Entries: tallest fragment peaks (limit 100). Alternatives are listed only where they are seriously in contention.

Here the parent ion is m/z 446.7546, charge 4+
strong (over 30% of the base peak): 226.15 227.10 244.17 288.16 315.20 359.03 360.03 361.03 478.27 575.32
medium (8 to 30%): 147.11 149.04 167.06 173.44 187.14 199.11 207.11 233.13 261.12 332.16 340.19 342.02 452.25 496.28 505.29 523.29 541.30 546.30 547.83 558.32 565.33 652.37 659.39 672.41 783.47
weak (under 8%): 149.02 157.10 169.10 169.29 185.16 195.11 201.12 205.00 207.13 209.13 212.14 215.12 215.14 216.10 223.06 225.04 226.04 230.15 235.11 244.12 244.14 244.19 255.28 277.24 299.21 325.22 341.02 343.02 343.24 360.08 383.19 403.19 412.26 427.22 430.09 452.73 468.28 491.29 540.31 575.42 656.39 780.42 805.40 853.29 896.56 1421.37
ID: KTISQPKPELSPYAPK
Confidence in the match: 99%
PTMs: none
Molecular formula: C82H134N20O24
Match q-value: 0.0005
Peak annotations: y1 147.11, y2 244.17, y3 315.20, y4 478.27, y5 575.32, y5++ 288.16, y12+++ 452.25, b2 230.15, b3 343.24, b5 558.32, b7 783.47, b9++ 505.29, y2-H2O 226.15, b2-H2O 212.14, b4-H2O 412.26, b5-H2O 540.31, b5-NH3 541.30, b9-H2O++ 496.28, int. PYA 332.16, int. PEL 340.19, int. PELS 427.22, int. KPEL 468.28, int. PKPEL 565.33, int. PKPELS 652.37

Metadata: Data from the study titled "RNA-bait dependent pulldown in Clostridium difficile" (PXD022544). The sample was prepared from Clostridioides difficile 630. Conditions of this sample: strain: 630; material: cell lysate; extract: RNA-bait pull-down eluate (streptavidin beads). The protease here was trypsin. Fragmentation was carried out by HCD, with Orbitrap Fusion as the instrument.